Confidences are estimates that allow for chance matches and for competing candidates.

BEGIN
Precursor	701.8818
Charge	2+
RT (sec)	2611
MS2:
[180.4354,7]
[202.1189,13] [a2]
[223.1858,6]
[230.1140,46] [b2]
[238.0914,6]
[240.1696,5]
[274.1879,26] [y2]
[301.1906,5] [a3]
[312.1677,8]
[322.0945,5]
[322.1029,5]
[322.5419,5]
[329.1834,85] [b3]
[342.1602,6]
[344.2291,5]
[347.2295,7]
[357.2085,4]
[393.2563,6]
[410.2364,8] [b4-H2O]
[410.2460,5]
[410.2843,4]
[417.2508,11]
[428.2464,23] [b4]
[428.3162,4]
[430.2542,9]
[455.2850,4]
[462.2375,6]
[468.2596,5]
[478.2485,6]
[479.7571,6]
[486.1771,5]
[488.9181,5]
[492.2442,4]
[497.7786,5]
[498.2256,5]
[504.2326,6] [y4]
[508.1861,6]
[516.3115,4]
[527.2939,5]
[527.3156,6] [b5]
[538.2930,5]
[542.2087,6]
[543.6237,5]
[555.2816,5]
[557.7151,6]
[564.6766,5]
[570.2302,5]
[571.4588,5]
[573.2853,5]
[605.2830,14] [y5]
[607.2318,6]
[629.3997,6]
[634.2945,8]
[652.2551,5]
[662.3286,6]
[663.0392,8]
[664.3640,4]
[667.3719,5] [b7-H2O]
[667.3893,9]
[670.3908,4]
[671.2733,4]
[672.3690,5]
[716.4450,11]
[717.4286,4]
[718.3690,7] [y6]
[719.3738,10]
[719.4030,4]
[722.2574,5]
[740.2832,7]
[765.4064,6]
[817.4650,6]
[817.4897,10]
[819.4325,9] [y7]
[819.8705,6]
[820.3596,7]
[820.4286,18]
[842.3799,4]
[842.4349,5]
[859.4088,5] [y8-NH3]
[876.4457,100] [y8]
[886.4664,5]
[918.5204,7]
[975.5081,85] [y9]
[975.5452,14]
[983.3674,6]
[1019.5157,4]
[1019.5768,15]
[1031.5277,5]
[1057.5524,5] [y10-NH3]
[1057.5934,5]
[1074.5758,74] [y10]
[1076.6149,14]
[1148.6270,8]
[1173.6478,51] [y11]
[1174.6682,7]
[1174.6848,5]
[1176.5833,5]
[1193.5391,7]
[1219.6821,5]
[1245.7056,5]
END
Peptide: [+57.0215]-TAVVVGTITDDVR [possible, 60%]
Precursor neutral mass: 1401.749 Da

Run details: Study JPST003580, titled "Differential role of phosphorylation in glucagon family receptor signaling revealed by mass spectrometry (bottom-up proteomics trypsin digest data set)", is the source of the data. Biological source: Homo sapiens. The sample: strain: FreeStyle 293-F; material: cells; treatment: glucagon (1-29); dose: 1 µM; time: 10 min. Peptides were produced with trypsin as the protease.